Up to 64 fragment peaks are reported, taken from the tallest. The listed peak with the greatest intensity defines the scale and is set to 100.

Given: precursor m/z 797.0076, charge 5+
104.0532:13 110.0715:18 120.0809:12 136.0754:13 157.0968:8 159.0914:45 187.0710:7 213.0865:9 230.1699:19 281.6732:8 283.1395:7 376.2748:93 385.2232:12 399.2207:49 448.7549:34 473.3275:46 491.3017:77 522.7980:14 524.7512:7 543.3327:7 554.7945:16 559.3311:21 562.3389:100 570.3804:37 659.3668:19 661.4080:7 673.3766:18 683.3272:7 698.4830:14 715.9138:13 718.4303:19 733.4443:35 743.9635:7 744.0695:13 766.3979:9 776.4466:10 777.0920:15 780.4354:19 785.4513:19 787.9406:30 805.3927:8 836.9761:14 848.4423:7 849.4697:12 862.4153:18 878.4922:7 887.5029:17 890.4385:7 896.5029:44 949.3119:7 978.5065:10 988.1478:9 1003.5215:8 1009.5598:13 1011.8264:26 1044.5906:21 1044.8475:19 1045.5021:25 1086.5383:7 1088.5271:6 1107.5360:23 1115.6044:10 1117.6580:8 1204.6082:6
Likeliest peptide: [TMT6plex]-ALEM[Oxidation]DGWTDDEDK[TMT6plex]GTVLVGFGHNAVMGVADK[TMT6plex]
Est. probability: 90%
Chemical formula: C165[13C]12H277N40[15N]3O56S2; Error: +2.8 ppm; Matched intensity: 46%; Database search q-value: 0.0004; Neutral mass: 3980.002 Da
Explained peaks: 104.05 M immonium | 110.07 H immonium | 120.08 F immonium | 157.10 int. VG | 159.09 W immonium | 187.07 int. AD | 230.17 intact tag | 281.67 y3^2+ | 376.27 y1 | 491.30 y2 | 543.33 b3 | 562.34 y3 | 661.41 y4 | 718.43 y5 | 766.40 y13^2+ | 805.39 b5 | 849.47 y6 | 862.42 b6 | 978.51 y24^3+ | 988.15 b23^3+ | 1011.83 b24^3+ | 1044.85 b25^3+ | 1088.53 b26^3+ | 1107.54 b27^3+ | 1115.60 y9-18

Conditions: Organism: Oceanidesulfovibrio marinus. The sample: run type: fraction series; strain: CS1; material: cells. The digesting enzyme was trypsin. Note that the data were acquired on Q Exactive Plus with HCD fragmentation.